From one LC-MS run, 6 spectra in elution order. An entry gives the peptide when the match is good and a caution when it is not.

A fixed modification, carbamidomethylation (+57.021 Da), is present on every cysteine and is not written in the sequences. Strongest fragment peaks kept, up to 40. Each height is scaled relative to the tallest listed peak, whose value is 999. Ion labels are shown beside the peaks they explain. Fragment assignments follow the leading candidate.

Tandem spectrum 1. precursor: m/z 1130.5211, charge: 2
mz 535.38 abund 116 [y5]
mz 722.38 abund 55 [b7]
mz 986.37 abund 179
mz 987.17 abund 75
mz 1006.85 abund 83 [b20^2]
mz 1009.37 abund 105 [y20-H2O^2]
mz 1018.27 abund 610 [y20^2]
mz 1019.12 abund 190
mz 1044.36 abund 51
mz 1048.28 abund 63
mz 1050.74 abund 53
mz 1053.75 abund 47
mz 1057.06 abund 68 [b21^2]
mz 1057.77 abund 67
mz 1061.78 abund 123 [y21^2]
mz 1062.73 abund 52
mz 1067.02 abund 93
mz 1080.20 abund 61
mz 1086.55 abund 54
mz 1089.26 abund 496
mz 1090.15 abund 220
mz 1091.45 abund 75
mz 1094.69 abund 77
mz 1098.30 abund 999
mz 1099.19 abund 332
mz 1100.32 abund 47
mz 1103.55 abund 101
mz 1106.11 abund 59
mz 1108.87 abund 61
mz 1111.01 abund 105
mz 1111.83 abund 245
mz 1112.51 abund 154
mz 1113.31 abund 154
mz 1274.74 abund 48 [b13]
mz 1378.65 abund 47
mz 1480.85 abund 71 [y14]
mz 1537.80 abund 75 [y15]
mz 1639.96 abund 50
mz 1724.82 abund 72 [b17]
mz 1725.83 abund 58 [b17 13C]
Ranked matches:
- HSPGEITGPGGHFM(+15.99)TSDSSLTK at M+1 (good)

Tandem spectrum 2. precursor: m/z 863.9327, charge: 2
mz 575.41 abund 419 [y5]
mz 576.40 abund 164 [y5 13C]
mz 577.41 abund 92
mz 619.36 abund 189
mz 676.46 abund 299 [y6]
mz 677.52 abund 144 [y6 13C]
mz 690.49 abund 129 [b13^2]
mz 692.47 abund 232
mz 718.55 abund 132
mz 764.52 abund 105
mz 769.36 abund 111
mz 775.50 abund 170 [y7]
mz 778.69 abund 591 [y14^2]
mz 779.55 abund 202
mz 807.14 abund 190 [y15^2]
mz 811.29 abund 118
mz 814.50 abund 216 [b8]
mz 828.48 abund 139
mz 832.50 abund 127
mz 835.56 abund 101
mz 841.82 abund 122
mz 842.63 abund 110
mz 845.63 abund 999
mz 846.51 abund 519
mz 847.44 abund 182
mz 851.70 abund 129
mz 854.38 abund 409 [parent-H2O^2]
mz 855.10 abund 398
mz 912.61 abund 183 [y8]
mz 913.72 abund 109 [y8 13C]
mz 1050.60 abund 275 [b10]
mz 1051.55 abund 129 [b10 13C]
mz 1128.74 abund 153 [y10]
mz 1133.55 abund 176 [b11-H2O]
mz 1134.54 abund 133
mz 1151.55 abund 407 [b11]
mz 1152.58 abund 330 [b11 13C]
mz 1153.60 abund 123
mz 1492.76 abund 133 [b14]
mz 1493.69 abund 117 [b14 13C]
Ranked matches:
- LGPNSETDHVTPMISK at M+1 (firm)

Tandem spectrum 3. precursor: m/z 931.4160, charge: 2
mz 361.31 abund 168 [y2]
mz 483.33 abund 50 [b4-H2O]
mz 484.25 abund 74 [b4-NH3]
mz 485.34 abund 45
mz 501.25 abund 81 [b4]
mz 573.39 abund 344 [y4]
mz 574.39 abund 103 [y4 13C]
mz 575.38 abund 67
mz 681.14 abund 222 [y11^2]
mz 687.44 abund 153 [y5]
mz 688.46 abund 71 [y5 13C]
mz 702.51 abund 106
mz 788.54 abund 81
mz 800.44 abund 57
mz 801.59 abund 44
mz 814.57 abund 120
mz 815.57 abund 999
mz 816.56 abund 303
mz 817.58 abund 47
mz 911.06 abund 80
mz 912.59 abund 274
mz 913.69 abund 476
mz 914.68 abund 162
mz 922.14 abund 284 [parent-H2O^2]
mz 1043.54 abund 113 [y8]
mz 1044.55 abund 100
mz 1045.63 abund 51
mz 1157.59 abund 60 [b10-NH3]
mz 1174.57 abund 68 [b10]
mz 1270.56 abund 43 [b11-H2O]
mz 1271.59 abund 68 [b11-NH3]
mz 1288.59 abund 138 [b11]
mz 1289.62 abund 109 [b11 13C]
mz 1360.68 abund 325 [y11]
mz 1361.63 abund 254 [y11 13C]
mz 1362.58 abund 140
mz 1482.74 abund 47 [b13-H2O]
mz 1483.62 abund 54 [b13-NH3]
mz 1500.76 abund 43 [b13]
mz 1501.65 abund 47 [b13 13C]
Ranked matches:
- QDEQPGYNELNPDWR at M+1 (good)

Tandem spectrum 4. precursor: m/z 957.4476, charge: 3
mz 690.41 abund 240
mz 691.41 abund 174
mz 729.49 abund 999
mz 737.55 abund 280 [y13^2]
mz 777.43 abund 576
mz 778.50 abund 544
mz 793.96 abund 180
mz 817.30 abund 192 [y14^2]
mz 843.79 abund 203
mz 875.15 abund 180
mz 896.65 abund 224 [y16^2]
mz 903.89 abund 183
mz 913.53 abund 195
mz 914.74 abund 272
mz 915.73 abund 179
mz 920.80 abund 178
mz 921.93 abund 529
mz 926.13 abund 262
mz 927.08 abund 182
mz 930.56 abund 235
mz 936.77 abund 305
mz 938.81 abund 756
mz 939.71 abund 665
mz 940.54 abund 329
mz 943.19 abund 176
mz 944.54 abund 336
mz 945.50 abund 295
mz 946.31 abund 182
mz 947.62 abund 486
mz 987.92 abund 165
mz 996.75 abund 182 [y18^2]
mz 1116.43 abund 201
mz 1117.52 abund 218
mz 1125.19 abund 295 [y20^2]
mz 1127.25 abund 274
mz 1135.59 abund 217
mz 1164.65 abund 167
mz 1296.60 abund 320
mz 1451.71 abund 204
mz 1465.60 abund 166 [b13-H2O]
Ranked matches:
- YEQTVQELSSACSPDTSALQLEQER at M+1 (fair)

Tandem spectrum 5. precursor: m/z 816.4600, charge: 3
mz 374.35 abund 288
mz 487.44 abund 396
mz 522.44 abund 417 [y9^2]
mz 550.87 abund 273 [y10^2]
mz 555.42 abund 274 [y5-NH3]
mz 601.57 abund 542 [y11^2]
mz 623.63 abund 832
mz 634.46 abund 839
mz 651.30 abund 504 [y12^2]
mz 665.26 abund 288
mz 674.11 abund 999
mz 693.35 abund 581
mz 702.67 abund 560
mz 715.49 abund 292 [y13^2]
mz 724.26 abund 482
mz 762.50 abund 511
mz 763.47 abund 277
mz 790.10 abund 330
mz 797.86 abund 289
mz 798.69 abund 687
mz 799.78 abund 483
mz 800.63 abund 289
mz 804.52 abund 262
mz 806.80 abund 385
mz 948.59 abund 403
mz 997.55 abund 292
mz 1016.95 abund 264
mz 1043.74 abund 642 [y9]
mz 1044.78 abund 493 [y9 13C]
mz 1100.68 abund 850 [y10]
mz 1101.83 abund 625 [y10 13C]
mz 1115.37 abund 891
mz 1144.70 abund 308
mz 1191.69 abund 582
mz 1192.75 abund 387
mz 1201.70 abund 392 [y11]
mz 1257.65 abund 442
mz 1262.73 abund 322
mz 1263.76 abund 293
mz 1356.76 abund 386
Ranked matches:
- AIVHAVGQELQ(+0.98)VTGPFNLQLIAK (tentative)
- AIVHAVGQ(+0.98)ELQVTGPFNLQLIAK (speculative)
Too few site-determining ions to place the modification firmly.

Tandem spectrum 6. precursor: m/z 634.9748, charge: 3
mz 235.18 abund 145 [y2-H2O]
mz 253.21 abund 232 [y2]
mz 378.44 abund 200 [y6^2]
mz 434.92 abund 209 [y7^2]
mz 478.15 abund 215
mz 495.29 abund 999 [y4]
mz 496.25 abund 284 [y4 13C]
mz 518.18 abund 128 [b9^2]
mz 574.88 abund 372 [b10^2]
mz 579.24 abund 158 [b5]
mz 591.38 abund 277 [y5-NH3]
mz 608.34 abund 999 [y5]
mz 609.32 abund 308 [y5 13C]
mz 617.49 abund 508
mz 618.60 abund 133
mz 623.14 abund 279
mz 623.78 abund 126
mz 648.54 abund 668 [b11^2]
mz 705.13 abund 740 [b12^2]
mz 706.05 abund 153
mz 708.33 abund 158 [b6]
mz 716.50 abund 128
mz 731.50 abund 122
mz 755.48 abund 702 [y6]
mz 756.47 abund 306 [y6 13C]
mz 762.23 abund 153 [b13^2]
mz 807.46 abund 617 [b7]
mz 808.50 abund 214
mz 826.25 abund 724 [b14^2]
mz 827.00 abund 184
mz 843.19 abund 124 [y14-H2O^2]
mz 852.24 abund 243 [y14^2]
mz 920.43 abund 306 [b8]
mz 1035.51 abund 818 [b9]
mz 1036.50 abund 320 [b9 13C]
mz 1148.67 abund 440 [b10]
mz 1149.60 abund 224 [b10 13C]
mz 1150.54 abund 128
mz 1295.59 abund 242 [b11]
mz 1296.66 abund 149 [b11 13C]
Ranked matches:
- ISSCMEVLDLFLNQPH (firm)

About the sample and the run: Organism of origin: Mus musculus. The sample: run type: fraction series; material: brain; extract: whole proteome, in-gel tryptic digest; fraction: 2. Proteolysis was carried out with trypsin. Recorded with CID fragmentation (instrument: LTQ Orbitrap). Fragment tolerance: 0.5 m/z.